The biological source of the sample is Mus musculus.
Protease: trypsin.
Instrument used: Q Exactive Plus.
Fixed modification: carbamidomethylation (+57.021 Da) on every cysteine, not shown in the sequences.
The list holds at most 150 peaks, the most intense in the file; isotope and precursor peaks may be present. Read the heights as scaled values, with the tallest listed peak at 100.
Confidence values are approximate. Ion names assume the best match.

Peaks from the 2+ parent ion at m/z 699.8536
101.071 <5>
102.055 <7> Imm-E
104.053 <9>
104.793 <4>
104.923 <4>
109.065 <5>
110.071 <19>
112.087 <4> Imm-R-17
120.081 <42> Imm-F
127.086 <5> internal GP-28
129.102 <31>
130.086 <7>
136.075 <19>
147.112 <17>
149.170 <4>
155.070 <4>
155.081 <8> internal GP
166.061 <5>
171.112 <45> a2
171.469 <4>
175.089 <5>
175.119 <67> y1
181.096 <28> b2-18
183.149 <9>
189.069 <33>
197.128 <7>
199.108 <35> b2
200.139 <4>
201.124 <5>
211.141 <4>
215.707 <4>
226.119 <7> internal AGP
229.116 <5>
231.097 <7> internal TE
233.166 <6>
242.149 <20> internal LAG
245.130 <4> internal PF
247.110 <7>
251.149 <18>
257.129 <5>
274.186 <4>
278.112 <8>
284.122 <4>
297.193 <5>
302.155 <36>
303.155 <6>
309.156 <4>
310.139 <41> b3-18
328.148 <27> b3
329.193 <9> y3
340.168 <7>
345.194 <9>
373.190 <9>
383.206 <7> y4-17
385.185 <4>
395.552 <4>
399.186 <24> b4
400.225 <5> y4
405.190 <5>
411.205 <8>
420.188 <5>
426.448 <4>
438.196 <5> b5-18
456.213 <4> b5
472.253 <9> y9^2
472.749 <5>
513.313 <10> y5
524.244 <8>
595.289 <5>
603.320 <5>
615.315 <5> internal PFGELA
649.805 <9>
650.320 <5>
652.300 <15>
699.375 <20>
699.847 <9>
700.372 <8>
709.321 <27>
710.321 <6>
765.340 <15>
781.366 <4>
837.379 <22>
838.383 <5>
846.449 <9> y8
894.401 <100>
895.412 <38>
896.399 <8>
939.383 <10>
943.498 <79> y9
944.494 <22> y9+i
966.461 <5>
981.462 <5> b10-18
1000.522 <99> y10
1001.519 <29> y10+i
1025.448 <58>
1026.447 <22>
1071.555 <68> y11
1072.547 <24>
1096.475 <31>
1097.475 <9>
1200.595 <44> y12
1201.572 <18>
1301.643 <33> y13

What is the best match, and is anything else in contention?
PTEAGPFGELAGPR, 0.99